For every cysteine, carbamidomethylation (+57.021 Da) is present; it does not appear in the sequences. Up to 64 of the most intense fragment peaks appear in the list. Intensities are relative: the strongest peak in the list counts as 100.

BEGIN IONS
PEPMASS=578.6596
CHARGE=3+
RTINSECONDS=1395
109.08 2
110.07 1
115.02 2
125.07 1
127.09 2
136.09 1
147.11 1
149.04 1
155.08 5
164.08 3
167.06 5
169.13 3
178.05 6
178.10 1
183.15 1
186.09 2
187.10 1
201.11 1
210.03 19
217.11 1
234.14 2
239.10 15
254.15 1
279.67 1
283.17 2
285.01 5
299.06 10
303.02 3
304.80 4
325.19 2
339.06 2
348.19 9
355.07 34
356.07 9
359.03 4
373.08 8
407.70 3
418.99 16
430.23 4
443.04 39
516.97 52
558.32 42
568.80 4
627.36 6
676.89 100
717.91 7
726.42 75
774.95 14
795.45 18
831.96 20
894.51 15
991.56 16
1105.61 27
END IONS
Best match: AGGPVVRPQEGKPINSK
Match confidence: 99%
Formula: C75H128N24O23 | Calculated mass: 1732.9584 Da | Precursor error: -0.8 ppm | Cleavages seen: 9 of 16 | Protein: GTP-binding protein YPTC1 (YPTC1, Q39571) | Residues: 182-198 | Organism: Chlamydomonas reinhardtii
Fragment annotation:
y1 +K: 147.11
y2 +S: 234.14
y3 +N: 348.19
y5 +PI: 558.32
y5²⁺: 279.67
y11²⁺: 627.36
y12²⁺ +V: 676.89
y13²⁺ +V: 726.42
y14²⁺ +P: 774.95
y14³⁺: 516.97
y16²⁺ +GG: 831.96
b3 +AGG: 186.09
y13-NH3²⁺: 717.91
int. GP-CO: 127.09
int. GP: 155.08
int. GPV: 254.15
int. GKP: 283.17
int. PIN: 325.19

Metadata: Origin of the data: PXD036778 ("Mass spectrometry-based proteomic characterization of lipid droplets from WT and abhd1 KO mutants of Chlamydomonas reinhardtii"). Source organism: Chlamydomonas reinhardtii. Recorded for this sample: material: isolated lipid droplets; treatment: nitrogen starvation; genotype: abhd1-2 knockout. Cleavage enzyme: trypsin. The spectra were recorded on Q Exactive HF.